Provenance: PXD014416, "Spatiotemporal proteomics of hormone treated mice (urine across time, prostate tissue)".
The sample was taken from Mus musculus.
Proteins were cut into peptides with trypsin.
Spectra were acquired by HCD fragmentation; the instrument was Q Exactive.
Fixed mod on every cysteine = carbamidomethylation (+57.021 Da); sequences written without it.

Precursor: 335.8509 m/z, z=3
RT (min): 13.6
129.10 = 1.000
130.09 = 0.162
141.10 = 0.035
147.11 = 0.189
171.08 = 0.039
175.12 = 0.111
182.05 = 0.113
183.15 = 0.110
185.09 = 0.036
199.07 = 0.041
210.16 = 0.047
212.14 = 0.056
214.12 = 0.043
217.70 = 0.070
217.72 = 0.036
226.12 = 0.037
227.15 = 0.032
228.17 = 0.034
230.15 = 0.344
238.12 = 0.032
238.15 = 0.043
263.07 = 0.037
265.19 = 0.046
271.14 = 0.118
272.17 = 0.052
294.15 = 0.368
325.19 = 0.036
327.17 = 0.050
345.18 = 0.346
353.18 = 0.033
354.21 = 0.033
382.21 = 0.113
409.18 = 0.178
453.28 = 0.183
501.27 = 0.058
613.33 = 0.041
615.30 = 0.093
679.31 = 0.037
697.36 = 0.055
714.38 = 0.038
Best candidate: VKVNGVDM[Oxidation]K - almost certain
Modifications: oxidation on M8 | Calculated monoisotopic mass: 1004.5325 Da | Intensity explained: 66% | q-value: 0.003 | Taxon: Mus musculus | Measured neutral mass: 1004.531 Da
Peak assignments: {"y1": 147.11, "y2": 294.15, "y3": 409.18, "y6": 679.31, "b2": 228.17, "y1-H2O": 129.10, "y1-NH3": 130.09, "y2-CH4SO": 230.15, "y3-CH4SO": 345.18, "y5-CH4SO": 501.27, "y7-CH4SO": 714.38, "b2-H2O": 210.16, "b4-H2O²⁺": 212.14, "internal-VNG": 271.14}